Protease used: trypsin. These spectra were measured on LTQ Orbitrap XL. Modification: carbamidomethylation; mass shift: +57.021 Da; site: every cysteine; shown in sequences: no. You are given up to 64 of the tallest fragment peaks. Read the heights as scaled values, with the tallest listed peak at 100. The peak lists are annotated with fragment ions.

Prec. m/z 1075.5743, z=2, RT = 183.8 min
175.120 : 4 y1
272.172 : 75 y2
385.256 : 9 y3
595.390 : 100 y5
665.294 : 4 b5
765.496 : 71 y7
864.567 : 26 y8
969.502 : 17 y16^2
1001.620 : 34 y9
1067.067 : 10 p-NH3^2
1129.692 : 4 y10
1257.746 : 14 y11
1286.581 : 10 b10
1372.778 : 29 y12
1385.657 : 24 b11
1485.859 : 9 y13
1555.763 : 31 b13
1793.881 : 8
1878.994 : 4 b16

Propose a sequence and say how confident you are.
#1 VICEYLDQQHVGLPLLPR | confident

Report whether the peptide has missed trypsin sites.
There are none.